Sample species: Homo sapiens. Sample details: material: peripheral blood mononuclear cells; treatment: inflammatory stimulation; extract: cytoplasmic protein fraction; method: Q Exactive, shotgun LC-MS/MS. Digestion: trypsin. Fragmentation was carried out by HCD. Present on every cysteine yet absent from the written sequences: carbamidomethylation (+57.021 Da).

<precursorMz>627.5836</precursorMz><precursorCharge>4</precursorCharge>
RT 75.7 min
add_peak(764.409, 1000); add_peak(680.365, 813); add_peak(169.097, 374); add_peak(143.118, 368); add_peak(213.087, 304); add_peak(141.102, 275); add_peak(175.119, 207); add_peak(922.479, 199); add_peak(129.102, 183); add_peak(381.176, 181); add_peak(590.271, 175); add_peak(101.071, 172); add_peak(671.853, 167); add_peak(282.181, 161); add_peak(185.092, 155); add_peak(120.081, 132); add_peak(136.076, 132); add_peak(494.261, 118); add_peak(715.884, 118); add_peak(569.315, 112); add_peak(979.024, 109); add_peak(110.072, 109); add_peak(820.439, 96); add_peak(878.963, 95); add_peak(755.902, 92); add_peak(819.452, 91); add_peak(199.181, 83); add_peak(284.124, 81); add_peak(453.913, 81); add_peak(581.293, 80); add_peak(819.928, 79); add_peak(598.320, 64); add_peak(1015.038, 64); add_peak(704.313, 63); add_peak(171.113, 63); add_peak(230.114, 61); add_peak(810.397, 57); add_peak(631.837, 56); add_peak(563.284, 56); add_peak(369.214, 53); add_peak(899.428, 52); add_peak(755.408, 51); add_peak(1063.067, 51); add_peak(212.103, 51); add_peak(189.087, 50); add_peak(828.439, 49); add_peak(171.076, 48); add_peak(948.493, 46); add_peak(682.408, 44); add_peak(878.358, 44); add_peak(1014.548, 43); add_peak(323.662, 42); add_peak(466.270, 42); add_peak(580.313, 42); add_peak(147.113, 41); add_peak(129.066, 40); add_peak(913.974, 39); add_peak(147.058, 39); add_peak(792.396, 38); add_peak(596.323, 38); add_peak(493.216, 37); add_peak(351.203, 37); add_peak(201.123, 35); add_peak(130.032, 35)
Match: GLPDPALSTQPAPASREHLGSHIR
Probability: 0.99
Close rivals: -
Calculated monoisotopic mass: 2506.3041 Da
Precursor mass error: +0.5 ppm
Cleavages seen: 16 of 23
Source protein: Pro-interleukin-16 (IL16, Q14005)
Location: 808-831
Organism: Homo sapiens
Neutral mass: 2506.305 Da
Order taken from the database: G1-L2, P3-D4, S15-R16, H18-L19, G20-I23
Ions assigned: 101.071 (Q immonium), 110.072 (H immonium), 141.102 (int. PA-CO), 143.118 (a2+), 169.097 (int. PA), 171.076 (int. ST-H2O), 171.113 (b2+), 175.119 (y1+), 185.092 (int. PD-CO), 189.087 (int. ST), 201.123 (int. LS), 212.103 (int. TQ-H2O), 213.087 (int. PD), 230.114 (int. TQ), 282.181 (int. PAL), 284.124 (int. DPA), 369.214 (int. PALS), 381.176 (int. PDPA), 453.913 (y12+++), 494.261 (int. PDPAL), 569.315 (y5+), 581.293 (int. PDPALS), 596.323 (y10++), 598.320 (int. PALSTQ), 631.837 (y11++), 671.853 (y12-NH3++), 680.365 (y12++), 715.884 (y13++), 755.408 (y14-H2O++), 755.902 (y14-NH3++), 764.409 (y14++), 819.452 (y7+), 819.928 (y15-NH3++), 828.439 (y15++), 878.963 (y16++), 913.974 (y17-NH3++), 922.479 (y17++), 948.493 (y8+), 979.024 (y18++), 1014.548 (y19++), 1063.067 (y20++)